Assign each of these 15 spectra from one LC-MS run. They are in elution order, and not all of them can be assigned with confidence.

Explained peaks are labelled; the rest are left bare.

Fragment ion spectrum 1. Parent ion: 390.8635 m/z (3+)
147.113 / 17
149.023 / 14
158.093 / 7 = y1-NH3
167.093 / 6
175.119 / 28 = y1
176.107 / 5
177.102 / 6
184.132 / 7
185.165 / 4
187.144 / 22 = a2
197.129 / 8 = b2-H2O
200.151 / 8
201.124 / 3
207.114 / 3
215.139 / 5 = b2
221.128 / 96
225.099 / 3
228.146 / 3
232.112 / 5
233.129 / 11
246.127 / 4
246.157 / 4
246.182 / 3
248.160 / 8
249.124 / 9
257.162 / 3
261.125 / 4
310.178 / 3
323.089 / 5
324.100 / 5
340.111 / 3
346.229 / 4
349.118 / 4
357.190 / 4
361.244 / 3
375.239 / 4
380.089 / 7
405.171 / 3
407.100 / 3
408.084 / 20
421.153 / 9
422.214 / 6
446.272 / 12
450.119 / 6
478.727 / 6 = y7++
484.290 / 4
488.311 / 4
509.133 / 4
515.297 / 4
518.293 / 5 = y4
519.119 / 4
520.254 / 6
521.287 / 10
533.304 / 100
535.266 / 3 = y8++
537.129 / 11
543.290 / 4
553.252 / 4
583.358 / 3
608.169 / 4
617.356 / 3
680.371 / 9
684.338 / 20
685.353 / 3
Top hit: TLDEH(+57.02)TLER
How sure: 0.35
Runners-up: -
Neutral mass: 1169.569 Da

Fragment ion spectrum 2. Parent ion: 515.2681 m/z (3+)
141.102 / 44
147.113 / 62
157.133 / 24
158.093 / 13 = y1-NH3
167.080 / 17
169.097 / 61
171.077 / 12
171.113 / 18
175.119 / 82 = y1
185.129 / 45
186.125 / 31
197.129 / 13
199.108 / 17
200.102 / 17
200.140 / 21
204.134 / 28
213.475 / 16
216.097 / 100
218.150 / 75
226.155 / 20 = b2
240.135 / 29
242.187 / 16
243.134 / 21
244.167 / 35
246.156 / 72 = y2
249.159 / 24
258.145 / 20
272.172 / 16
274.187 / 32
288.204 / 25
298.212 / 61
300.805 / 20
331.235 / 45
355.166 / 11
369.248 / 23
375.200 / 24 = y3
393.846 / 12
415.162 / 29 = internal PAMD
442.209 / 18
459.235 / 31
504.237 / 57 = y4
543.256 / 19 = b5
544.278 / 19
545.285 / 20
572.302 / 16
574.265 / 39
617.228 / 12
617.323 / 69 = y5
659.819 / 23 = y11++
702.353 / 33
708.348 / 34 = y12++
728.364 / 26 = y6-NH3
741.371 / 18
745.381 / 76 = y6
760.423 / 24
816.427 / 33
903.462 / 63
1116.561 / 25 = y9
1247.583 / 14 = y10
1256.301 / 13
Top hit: KPAMDAK(+57.02)QIEEAR
How sure: 0.75
Runners-up: -
Neutral mass: 1542.782 Da

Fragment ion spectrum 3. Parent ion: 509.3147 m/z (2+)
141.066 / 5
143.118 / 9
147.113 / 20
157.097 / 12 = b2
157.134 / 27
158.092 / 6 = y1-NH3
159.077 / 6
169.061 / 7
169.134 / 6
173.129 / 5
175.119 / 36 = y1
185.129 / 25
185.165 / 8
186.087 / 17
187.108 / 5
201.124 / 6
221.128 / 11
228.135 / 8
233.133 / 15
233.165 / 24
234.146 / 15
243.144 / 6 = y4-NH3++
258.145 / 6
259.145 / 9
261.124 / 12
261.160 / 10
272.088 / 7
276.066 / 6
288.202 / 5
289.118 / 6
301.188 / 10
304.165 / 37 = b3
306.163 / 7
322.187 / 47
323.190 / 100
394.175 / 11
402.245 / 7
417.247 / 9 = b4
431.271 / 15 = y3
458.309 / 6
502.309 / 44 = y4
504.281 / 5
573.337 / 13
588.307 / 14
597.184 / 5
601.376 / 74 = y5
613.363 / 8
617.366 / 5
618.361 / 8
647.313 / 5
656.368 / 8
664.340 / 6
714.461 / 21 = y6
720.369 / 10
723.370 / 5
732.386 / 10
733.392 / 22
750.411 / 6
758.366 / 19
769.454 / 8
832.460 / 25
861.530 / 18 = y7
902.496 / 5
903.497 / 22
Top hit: GVFIVAAK(+57.02)R
How sure: 0.70
Runners-up: -
Neutral mass: 1016.615 Da

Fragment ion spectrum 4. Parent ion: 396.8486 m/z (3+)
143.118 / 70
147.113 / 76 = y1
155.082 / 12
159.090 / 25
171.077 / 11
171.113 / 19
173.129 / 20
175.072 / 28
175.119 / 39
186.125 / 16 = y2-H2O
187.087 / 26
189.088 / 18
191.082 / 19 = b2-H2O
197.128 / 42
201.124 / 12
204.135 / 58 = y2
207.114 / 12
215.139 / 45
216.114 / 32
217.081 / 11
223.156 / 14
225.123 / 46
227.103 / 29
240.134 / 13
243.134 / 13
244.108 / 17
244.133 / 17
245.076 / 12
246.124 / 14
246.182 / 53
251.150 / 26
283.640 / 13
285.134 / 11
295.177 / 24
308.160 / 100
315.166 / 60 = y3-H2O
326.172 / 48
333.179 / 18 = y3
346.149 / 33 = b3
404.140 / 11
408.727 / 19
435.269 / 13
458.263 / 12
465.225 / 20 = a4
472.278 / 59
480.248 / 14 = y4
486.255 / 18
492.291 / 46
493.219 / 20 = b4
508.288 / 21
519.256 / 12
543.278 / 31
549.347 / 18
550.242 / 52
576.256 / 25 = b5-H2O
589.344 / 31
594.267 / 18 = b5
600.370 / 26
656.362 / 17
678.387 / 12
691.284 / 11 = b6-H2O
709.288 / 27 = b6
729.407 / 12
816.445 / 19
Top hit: (-18.01)-EPHFTDFEGK
How sure: 0.65
Runners-up: -
Neutral mass: 1187.524 Da

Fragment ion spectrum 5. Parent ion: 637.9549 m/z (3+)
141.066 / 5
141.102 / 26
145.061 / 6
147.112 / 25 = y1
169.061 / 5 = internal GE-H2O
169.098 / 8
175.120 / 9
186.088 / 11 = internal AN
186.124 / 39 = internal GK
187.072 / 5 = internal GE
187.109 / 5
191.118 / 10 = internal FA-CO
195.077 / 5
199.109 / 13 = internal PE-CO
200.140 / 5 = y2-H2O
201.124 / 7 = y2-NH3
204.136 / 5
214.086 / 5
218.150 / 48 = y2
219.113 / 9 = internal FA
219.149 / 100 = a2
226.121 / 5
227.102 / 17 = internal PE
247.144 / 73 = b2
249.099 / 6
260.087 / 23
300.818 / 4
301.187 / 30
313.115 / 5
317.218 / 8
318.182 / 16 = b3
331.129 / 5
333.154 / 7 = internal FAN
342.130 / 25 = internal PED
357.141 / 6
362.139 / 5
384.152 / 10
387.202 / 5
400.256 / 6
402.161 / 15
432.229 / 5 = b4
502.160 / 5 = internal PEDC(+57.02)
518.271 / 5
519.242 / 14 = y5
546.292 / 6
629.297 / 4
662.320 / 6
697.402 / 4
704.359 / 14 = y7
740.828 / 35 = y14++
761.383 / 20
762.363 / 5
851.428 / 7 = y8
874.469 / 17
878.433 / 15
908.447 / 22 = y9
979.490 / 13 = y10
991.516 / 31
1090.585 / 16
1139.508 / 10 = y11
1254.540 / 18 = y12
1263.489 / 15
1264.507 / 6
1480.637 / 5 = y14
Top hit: VFANPEDC(+57.02)AGFGKGEN(+0.98)AK
How sure: 0.98
Runners-up: -
Monoisotopic mass: 1910.8469 Da
Organism: Rattus norvegicus
Neutral mass: 1910.843 Da

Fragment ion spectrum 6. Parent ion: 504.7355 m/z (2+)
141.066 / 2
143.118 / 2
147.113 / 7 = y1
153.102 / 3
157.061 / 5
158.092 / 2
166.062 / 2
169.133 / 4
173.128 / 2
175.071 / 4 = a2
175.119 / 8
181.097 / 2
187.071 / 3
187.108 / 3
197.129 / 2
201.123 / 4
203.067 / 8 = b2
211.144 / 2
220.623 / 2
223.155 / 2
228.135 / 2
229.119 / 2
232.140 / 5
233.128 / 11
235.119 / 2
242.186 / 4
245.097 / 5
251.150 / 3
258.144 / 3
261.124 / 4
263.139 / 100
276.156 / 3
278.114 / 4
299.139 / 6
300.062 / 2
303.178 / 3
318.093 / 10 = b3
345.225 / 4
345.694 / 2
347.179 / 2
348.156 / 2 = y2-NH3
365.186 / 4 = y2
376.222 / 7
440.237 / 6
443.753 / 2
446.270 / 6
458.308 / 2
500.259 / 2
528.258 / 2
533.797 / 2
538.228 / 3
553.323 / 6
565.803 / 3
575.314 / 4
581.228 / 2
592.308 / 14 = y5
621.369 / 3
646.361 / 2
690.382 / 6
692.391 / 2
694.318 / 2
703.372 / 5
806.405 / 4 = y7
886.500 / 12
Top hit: SDDVGGLW(+31.99)K
How sure: 0.90
Runners-up: -
Monoisotopic mass: 1007.4560 Da
Organism: Rattus norvegicus
Neutral mass: 1007.456 Da

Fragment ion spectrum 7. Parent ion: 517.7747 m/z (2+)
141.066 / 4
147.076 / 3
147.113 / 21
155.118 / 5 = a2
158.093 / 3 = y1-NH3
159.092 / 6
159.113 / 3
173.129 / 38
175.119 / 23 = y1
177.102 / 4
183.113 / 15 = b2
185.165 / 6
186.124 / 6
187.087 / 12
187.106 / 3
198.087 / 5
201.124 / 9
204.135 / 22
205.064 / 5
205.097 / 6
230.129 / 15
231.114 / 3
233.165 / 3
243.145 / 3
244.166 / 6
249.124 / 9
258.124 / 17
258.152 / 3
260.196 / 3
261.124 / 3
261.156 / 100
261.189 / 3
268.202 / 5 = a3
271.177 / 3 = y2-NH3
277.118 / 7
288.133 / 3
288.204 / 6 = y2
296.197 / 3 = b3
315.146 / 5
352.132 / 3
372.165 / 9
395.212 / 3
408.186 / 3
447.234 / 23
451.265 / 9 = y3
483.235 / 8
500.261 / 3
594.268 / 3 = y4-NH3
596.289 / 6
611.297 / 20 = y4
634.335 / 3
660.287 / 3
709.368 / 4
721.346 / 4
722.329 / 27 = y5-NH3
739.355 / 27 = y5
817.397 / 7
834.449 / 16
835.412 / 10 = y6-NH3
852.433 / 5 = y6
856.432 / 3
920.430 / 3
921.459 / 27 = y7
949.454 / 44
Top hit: LS(-18.01)IQC(+57.02)YLR
How sure: 0.90
Runners-up: -
Monoisotopic mass: 1033.5379 Da
Organism: Rattus norvegicus
Neutral mass: 1033.535 Da

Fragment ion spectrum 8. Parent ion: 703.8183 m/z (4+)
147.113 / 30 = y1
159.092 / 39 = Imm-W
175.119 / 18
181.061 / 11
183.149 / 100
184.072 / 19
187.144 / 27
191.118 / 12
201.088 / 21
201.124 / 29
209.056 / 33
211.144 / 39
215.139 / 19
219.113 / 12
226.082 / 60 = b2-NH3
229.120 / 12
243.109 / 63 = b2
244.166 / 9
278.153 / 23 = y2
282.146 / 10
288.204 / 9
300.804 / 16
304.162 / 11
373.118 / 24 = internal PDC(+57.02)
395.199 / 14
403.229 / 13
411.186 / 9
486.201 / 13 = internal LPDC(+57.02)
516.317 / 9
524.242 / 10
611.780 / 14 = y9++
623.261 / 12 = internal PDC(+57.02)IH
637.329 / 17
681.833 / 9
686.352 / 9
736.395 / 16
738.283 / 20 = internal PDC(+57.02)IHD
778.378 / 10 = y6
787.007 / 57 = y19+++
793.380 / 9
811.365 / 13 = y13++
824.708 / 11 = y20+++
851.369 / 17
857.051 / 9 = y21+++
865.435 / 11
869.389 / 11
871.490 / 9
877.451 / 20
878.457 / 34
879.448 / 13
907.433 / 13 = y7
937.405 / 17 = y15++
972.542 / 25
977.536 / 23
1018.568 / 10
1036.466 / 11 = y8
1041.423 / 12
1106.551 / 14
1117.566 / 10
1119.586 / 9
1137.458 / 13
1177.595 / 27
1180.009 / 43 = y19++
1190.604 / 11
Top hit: NQPLPDC(+57.02)IHDIGNDWEESRQEMK via the M+1 peak
How sure: 0.99
Runners-up: -
Monoisotopic mass: 2810.2388 Da
Organism: Rattus norvegicus
Neutral mass: 2811.244 Da (M+1 peak)

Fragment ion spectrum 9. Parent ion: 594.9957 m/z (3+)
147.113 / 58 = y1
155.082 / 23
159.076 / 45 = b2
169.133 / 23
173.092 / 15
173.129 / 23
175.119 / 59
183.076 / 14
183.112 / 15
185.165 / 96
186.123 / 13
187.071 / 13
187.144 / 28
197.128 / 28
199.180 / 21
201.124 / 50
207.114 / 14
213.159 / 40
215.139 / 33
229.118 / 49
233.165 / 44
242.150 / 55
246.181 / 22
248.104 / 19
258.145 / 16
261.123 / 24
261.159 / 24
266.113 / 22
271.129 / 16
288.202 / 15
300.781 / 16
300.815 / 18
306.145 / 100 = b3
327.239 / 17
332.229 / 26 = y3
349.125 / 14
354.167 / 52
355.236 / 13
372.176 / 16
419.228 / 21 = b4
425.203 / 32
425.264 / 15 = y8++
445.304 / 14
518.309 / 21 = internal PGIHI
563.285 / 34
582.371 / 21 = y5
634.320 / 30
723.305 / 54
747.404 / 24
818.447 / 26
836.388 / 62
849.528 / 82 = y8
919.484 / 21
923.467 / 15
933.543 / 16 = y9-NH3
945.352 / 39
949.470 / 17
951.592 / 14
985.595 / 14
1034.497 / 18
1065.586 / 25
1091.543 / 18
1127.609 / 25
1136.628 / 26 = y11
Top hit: TGFIVEADTPGIHIGKK
How sure: 0.99
Runners-up: -
Monoisotopic mass: 1781.9676 Da
Organism: Rattus norvegicus
Neutral mass: 1781.965 Da
Termini: one end was not made by the enzyme

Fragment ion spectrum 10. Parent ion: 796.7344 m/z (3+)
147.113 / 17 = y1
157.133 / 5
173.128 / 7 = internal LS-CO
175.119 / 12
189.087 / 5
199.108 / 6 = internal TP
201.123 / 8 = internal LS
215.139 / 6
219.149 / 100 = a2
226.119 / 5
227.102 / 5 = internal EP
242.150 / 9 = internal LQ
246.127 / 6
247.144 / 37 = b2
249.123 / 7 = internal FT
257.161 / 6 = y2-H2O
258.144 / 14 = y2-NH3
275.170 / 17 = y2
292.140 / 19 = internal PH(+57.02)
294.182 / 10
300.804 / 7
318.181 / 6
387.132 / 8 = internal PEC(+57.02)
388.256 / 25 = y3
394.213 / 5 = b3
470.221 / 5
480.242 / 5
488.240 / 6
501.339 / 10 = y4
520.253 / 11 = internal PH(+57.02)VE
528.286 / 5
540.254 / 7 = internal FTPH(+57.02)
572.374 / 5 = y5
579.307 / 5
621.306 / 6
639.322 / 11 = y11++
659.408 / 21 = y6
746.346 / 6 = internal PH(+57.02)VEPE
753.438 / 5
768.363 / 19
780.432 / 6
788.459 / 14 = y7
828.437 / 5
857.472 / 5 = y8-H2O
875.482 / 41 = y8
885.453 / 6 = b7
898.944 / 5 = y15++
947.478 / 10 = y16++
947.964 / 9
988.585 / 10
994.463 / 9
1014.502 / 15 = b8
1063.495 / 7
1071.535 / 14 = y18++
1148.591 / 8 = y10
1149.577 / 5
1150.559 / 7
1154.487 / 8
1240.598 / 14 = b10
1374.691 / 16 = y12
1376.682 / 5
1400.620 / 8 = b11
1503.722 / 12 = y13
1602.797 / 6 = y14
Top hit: FVFTPH(+57.02)VEPEC(+57.02)LSESAILQK
How sure: 0.85
Runners-up: -
Monoisotopic mass: 2387.1831 Da
Organism: Rattus norvegicus
Neutral mass: 2387.181 Da

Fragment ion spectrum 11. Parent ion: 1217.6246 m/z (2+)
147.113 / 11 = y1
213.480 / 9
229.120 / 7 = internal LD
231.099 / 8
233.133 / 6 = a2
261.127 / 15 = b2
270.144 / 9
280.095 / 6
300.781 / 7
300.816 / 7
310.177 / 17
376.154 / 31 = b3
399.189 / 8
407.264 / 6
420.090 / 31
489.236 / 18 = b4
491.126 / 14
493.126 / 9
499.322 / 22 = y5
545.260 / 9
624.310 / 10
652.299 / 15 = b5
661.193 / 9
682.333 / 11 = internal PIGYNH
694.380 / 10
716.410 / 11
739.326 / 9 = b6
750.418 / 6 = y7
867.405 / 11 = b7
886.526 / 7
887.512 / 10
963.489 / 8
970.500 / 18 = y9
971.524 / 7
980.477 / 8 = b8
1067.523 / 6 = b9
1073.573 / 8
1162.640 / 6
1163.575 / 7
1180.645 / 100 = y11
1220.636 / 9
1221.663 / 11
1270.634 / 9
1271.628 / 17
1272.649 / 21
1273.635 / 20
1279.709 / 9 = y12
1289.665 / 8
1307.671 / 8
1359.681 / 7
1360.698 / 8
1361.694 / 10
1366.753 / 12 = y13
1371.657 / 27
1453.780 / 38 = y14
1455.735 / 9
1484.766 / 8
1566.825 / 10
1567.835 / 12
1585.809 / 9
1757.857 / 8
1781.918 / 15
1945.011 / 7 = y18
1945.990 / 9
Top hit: M(+15.99)LDLYSQISSVPIGYNHPALAK via the M+1 peak
How sure: 0.99
Runners-up: -
Monoisotopic mass: 2432.2410 Da
Organism: Rattus norvegicus
Neutral mass: 2433.235 Da (M+1 peak)

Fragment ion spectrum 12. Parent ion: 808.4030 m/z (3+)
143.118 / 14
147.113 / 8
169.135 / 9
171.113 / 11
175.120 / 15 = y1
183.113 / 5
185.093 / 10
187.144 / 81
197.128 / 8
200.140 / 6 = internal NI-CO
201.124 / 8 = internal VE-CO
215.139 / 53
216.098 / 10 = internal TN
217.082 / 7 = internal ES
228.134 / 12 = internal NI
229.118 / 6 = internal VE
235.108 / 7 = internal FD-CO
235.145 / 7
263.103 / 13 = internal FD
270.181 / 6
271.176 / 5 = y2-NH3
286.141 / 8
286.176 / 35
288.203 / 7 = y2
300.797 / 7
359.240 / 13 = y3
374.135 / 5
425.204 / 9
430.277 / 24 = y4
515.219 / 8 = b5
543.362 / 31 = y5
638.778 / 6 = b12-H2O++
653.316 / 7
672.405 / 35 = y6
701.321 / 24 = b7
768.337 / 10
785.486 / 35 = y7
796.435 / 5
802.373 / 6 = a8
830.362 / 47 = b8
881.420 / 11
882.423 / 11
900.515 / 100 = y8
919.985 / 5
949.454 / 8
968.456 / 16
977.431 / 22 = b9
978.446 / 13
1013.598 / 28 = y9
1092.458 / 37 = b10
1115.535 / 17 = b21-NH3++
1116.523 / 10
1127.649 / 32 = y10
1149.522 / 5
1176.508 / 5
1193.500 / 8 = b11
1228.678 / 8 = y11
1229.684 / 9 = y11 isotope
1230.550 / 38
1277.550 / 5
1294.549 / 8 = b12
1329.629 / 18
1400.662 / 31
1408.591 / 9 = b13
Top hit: GDRGESVEFDTTNIDLEIAALR via the M+2 peak
How sure: 0.99
Runners-up: -
Monoisotopic mass: 2420.1819 Da
Neutral mass: 2422.187 Da (M+2 peak)

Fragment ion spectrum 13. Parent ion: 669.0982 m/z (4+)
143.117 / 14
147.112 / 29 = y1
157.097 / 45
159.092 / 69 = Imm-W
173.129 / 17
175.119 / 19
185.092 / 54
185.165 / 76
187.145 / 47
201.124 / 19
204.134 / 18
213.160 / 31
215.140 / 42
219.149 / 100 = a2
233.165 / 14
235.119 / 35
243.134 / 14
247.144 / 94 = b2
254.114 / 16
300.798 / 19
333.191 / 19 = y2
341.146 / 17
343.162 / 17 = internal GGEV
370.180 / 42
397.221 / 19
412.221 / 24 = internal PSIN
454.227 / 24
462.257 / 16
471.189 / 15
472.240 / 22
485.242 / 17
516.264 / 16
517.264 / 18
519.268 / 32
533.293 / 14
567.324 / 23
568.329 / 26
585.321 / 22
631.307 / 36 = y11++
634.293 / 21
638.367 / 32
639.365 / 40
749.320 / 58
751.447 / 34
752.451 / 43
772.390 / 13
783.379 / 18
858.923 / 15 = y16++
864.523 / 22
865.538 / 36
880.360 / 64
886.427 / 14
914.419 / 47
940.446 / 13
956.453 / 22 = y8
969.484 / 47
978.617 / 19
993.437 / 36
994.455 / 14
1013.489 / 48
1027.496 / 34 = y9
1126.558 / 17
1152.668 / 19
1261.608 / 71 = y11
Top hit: FVIPSINWGGEVIPHAAAQEHSWK
How sure: 0.90
Runners-up: -
Monoisotopic mass: 2672.3500 Da
Organism: Rattus norvegicus
Neutral mass: 2672.364 Da
Termini: one end was not made by the enzyme

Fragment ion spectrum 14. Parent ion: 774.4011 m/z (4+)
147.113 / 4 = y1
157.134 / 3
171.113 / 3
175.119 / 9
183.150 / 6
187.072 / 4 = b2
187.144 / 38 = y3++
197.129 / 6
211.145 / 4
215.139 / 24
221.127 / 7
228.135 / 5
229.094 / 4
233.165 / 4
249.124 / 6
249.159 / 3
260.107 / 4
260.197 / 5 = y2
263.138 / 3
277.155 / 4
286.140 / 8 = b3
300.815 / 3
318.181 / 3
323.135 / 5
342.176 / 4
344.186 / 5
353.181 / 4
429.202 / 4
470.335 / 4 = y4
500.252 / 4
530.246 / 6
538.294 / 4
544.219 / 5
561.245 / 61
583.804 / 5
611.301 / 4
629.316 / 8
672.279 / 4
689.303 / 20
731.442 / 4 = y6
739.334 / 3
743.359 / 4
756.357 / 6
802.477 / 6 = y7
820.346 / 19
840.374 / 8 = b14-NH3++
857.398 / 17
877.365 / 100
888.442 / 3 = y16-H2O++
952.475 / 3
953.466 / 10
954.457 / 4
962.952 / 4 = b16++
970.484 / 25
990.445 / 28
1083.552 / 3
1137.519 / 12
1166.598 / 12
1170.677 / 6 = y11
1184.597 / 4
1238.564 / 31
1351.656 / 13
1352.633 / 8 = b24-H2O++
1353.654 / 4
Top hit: ADVYLVQVLYHVEELDPSALANFPLLK plus a calcium ion in place of two protons (+37.947 Da), site not determined
How sure: 0.40
Runners-up: -
Neutral mass: 3093.575 Da

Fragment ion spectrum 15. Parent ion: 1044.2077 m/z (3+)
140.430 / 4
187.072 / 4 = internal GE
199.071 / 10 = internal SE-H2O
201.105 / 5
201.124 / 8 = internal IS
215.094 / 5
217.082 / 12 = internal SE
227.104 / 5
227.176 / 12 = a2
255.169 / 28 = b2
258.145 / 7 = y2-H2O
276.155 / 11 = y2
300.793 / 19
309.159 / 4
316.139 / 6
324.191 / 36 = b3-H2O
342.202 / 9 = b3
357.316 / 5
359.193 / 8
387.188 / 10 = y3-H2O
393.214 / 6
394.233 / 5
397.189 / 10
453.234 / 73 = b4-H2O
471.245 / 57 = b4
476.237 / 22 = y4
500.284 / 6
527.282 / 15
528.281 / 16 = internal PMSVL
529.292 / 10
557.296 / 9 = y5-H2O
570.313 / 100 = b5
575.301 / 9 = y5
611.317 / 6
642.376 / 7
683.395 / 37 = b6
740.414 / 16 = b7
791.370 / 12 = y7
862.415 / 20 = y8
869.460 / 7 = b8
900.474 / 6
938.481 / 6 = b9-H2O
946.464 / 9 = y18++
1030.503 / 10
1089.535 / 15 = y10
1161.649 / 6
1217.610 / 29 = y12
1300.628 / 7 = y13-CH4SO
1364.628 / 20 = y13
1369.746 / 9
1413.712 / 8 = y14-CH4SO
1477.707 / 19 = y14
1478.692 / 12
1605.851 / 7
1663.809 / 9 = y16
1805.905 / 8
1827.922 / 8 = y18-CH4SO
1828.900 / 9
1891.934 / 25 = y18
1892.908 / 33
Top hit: (+27.99)-LISEVIGESLGIPMSVLM(+15.99)GANIASEVAEEK
How sure: 0.90
Runners-up: -
Monoisotopic mass: 3129.5825 Da
Organism: Rattus norvegicus
Neutral mass: 3129.601 Da

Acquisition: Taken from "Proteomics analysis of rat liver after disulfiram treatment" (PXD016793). Species: Rattus norvegicus. Conditions of this sample: strain: Sprague-Dawley; material: liver; treatment: none (standard diet alone); dose: 0 mg/kg body weight; medium: standard diet; time: 12 weeks. The protease here was trypsin. Data were collected with HCD fragmentation on Q Exactive.